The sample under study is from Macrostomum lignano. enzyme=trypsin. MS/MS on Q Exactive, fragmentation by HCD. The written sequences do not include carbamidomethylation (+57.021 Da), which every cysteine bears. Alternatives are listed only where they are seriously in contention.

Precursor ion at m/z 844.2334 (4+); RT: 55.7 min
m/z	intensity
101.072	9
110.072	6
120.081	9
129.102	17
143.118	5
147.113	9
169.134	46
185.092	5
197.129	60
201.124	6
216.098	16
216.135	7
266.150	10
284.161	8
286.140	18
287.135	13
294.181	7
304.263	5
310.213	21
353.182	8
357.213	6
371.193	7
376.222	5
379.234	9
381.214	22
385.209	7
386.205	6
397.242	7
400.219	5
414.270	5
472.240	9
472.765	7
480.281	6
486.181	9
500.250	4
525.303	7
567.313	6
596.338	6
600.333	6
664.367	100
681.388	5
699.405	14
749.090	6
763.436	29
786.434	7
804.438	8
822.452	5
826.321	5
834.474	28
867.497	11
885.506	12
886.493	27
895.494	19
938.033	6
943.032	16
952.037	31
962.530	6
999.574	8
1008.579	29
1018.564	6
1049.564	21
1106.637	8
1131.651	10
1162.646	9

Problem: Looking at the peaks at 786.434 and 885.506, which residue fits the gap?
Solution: The difference is 99.072, which corresponds to valine (V), residue mass 99.068.

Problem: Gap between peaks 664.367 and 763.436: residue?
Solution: Between the peaks lies a gap of 99.069, matching valine (V), for which the residue mass is 99.068.

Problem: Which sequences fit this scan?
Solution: GLDVSKVSVPVIGGHSGVTIIPVISQAVPSVSFK
Certainty: 0.99

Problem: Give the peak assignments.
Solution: 664.367 -> y6; 197.129 -> int. VP; 169.134 -> int. VP-CO; 952.037 -> b20^2; 1008.579 -> b21^2; 763.436 -> y7; 834.474 -> y8; 886.493 -> b19-H2O^2; 381.214 -> y3; 310.213 -> int. PVI; 1049.564 -> y10; 895.494 -> b19^2; 286.140 -> b3; 129.102 -> y1-H2O; 943.032 -> b20-H2O^2; 216.098 -> int. SQ; 699.405 -> b7; 287.135 -> int. SQA; 885.506 -> b9; 867.497 -> b9-H2O; 1162.646 -> y11; 472.240 -> b5; 147.113 -> y1; 120.081 -> imm(F); 101.072 -> imm(Q); 284.161 -> y5^2; 999.574 -> b21-H2O^2; 1106.637 -> b23^2; 216.135 -> int. SK; 472.765 -> y9-H2O^2; 385.209 -> b4; 397.242 -> int. PVIS; 786.434 -> b8; 294.181 -> y2; 371.193 -> int. PSVS; 525.303 -> int. PVISQ; 110.072 -> imm(H); 386.205 -> int. SQAV; 201.124 -> int. VT; 567.313 -> y5; 480.281 -> y4; 962.530 -> y9; 596.338 -> int. PVISQA; 357.213 -> a4; 600.333 -> b6; 681.388 -> b7-H2O; 400.219 -> int. ISQA; 414.270 -> int. VSKV; 185.092 -> int. PS; 143.118 -> a2

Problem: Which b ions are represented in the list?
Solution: b3, b4, b5, b6, b7, b8, b9, b19, b20, b21 and b23.

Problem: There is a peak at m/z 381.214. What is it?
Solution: The ion at m/z 381.214 is y3, corresponding to the last 3 residues (SFK), charge 1+.

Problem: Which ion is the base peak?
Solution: Ion: y6. m/z: 664.367. Corresponds to the last 6 residues (PSVSFK), charge 1+.

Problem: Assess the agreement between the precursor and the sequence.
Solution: Error in ppm: +0.7 (calculated m/z 844.2328).